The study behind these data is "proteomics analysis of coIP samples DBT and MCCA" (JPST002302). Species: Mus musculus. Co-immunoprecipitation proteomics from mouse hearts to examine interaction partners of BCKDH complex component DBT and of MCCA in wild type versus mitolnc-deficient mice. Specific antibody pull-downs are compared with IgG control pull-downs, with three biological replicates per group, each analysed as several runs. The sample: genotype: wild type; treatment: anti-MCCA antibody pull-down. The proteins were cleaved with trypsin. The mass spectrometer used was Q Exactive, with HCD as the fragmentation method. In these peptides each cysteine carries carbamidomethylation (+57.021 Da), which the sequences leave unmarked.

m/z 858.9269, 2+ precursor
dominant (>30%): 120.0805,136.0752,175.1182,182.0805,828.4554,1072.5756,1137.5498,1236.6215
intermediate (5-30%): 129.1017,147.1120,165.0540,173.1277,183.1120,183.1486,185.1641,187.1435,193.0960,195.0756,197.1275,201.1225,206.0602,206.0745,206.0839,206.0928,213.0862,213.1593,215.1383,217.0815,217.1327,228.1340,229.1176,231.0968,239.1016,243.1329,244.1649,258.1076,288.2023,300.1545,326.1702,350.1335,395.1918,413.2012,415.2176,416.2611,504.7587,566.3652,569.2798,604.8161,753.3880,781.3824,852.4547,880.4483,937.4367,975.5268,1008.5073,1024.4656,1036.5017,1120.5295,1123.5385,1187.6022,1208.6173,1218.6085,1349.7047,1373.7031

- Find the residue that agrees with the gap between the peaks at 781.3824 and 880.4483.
  The difference is 99.0659, which corresponds to valine (V), residue mass 99.0684.

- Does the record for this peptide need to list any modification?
  No reportable modification.

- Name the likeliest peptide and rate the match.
  LSSELNHVQEVLEGY, probability 99%

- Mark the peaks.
  - 136.0752: Imm-Y
- 173.1277: a2
- 182.0805: y1
- 183.1120: b2-H2O
- 201.1225: b2
- 239.1016: y2
- 300.1545: int(LEG)
- 350.1335: y3-H2O
- 504.7587: b9^2+
- 569.2798: b10^2+
- 753.3880: a7
- 781.3824: b7
- 852.4547: a8
- 880.4483: b8
- 1008.5073: b9
- 1120.5295: b10-NH3
- 1137.5498: b10
- 1208.6173: a11
- 1218.6085: b11-H2O
- 1236.6215: b11
- 1349.7047: b12

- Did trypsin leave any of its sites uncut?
  Zero.

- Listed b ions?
  b2, b7, b8, b9, b10, b11 and b12.